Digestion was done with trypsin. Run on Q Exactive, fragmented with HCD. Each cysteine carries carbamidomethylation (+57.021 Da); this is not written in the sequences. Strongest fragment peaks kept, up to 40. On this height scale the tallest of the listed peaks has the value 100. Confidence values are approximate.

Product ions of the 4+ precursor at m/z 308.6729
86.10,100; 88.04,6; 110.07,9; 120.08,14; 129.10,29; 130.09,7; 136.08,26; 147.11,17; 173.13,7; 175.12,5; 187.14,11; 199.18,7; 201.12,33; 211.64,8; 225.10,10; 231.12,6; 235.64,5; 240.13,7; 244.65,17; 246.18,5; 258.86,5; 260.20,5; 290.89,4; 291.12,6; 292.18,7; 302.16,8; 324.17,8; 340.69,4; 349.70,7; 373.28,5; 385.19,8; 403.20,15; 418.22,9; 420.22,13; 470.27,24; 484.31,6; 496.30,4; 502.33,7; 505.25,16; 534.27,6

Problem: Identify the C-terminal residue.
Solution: Residue: lysine (K).

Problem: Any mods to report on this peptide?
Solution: No modifications to list.

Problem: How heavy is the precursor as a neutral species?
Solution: The value is 1230.662 Da, the product of (m/z − 1.00728) and 4.

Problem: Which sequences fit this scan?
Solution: EKYIDLSHVK
Probability: 99%

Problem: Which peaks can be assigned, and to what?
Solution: L/I immonium (86.10) | internal LS (201.12) | y1-H2O (129.10) | Y immonium (136.08) | y4 (470.27) | y1 (147.11) | b3-H2O (403.20) | internal SH (225.10) | H immonium (110.07) | internal SHV (324.17) | y5 2+ (292.18) | b2-H2O (240.13) | internal LS-CO (173.13) | y1-NH3 (130.09) | y6 2+ (349.70) | D immonium (88.04) | y4 2+ (235.64) | y2 (246.18) | y6-H2O 2+ (340.69)

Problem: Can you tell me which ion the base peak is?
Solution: Ion L/I immonium is the peak at m/z 86.10: the immonium ion of leucine or isoleucine.

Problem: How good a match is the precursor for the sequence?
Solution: Since the calculated m/z is 308.6725, the error works out to +1.3 ppm.

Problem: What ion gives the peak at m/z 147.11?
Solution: The m/z 147.11 peak is y1, meaning the last residue (K), charge 1+.

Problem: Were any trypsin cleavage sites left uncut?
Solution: 1 missed, following K2.